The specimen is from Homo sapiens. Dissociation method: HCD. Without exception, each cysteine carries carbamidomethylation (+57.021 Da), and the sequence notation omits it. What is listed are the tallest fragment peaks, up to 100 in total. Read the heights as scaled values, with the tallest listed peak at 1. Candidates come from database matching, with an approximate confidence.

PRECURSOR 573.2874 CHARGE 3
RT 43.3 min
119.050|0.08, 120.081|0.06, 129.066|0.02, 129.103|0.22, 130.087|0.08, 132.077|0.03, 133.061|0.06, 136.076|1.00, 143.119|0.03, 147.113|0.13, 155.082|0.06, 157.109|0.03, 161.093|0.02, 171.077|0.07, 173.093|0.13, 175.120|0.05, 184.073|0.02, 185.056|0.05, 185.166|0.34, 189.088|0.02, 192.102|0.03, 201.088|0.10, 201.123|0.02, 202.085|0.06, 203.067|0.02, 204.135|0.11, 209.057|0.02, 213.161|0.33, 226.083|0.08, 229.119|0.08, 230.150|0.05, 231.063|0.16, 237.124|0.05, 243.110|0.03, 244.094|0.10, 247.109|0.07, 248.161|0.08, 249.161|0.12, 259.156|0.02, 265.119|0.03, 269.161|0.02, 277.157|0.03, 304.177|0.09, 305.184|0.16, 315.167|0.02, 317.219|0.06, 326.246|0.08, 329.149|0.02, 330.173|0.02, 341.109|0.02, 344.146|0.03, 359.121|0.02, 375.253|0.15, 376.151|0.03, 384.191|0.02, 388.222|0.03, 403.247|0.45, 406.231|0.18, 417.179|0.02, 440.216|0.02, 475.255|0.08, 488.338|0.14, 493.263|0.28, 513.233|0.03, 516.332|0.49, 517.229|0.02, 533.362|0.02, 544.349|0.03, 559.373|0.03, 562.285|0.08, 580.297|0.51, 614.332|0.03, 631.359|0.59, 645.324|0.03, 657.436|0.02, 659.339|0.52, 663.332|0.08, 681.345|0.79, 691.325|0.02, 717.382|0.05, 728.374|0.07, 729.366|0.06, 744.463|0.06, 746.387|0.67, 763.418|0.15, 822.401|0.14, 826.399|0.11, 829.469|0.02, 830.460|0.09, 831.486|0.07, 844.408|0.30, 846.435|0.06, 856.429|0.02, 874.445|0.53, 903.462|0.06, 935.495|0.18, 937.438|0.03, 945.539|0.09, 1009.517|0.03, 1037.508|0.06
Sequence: RFVLDDQYTSSTGTK (prob. 0.99)
Formula: C74H116N20O27; Theoretical neutral mass: 1716.8319 Da; Precursor error: +4.9 ppm; From protein: Tyrosine-protein kinase ITK/TSK (ITK, Q08881); Location: 505-519; Order not shown by the fragments: R1-F2
Explained peaks: 136.076 immonium Y, 681.345 y7, 746.387 b6, 631.359 b5, 874.445 b7, 580.297 y6, 516.332 b4, 403.247 b3, 185.166 VL-CO internal, 213.161 VL internal, 844.408 y8, 493.263 y5, 129.103 y1-H2O, 406.231 y4, 305.184 y3, 231.063 DD internal, 375.253 a3, 488.338 a4, 147.113 y1, 826.399 y8-H2O, 244.094 DQ internal, 304.177 b2, 248.161 y2, 475.255 y5-H2O, 562.285 y6-H2O, 229.119 LD internal, 663.332 y7-H2O, 130.087 y1-NH3, 728.374 b6-H2O, 247.109 YT-H2O internal, 171.077 TS-H2O internal, 729.366 b6-NH3, 1037.508 b8, 120.081 immonium F, 230.150 y2-H2O, 237.124 YT-CO internal, 388.222 y4-H2O, 1009.517 a8, 265.119 YT internal, 614.332 b5-NH3, 344.146 LDD internal, 189.088 TS internal, 856.429 b7-H2O, 203.067 DD-CO internal, 359.121 DDQ internal, 201.123 LD-CO internal, 161.093 TS-CO internal